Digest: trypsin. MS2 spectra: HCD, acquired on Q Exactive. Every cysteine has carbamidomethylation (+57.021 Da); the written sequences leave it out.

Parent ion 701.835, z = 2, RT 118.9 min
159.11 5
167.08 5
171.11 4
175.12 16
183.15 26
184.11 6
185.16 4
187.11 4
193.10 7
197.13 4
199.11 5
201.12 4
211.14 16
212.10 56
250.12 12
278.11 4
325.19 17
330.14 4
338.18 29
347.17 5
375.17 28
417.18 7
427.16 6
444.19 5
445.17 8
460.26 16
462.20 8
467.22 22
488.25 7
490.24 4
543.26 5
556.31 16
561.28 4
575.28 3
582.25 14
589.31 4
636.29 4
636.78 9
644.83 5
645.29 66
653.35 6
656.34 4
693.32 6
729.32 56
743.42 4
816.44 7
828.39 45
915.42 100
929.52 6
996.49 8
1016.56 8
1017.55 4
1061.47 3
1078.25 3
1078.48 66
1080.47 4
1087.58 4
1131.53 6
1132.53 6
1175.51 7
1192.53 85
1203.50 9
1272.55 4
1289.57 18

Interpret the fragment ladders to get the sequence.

The uncharged mass of the precursor at m/z 701.835 (2+) is 1401.655 Da.

y series read C-terminus first; origin at water plus a proton (19.018):
y1 175.12: +156.10 = R
y2 338.18: +163.06 = Y
y3 467.22: +129.04 = E
y4 582.25: +115.03 = D
y5 729.32: +147.07 = F
y6 828.39: +99.07 = V
y7 915.42: +87.03 = S
y8 1078.48: +163.06 = Y
y9 1192.53: +114.05 = N
y10 1289.57: +97.04 = P
Last y ion to MH+: 113.09 = L/I

b series from the N-terminal end, starting value H+ (1.007):
b2 211.14: +210.13 = a gap, perhaps L/I + P
b3 325.19: +114.05 = N
b4 488.25: +163.06 = Y
b5 575.28: +87.03 = S

Answer: the peptide is LPNYSVFDEYR, with calculated mass 1401.656 Da. Note that the steps do not separate L from I.

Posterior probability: 99%
Peak assignments: internal SV-CO at 159.11, y1 at 175.12, a2 at 183.15, internal PN-CO at 184.11, internal SV at 187.11, b2 at 211.14, internal PN at 212.10, internal NY-CO at 250.12, internal NY at 278.11, b3 at 325.19, y2 at 338.18, internal PNY at 375.17, a4 at 460.26, internal PNYS at 462.20, y3 at 467.22, b4 at 488.25, b5 at 575.28, y4 at 582.25, y10-NH3++ at 636.78, y10++ at 645.29, b6-H2O at 656.34, prec-NH3++ at 693.32, y5 at 729.32, y6 at 828.39, y7 at 915.42, y8 at 1078.48, y9-NH3 at 1175.51, y9 at 1192.53, y10-NH3 at 1272.55, y10 at 1289.57